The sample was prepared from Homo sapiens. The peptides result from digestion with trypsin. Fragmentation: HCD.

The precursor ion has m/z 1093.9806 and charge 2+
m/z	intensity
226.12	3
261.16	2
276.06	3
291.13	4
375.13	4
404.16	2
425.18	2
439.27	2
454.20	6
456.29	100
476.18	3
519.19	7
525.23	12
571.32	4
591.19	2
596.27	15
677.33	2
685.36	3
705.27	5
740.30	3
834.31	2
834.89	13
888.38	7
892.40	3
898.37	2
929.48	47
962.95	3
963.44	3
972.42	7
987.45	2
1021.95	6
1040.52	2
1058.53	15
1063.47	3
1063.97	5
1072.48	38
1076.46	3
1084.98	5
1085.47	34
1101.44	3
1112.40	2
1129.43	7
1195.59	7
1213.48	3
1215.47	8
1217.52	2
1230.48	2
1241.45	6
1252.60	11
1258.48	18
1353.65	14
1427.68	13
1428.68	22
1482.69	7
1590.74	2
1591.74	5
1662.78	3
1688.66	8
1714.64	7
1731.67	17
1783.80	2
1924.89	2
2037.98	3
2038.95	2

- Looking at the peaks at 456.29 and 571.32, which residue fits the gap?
  Peak-to-peak difference 115.03; matches aspartate (D), residue mass 115.03.

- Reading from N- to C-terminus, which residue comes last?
  Arginine, R.

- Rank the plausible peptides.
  {"(carb)-TVC(cam)DWETGHEPFNDPALR": "high, 99%"}

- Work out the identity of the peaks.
  b2-H2O at 226.12, int. C(cam)D at 276.06, int. VC(cam)D at 375.13, b3 at 404.16, int. ETGH at 425.18, y4-NH3 at 439.27, y4 at 456.29, b4 at 519.19, y5 at 571.32, int. C(cam)DWE at 591.19, y12^2 at 677.33, y6 at 685.36, b5 at 705.27, b6 at 834.31, y14^2 at 834.89, y15^2 at 892.40, y8 at 929.48, y16^2 at 972.42, y17^2 at 1021.95, y9-H2O at 1040.52, y9 at 1058.53, p-H2O^2 at 1084.98, p-NH3^2 at 1085.47, a9 at 1101.44, b9 at 1129.43, y10 at 1195.59, a10 at 1230.48, y11 at 1252.60, b10 at 1258.48, y12 at 1353.65, y13 at 1482.69, b14-NH3 at 1714.64, b14 at 1731.67, y15 at 1783.80

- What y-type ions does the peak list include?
  y4, y5, y6, y8, y9, y10, y11, y12, y13, y14, y15, y16 and y17.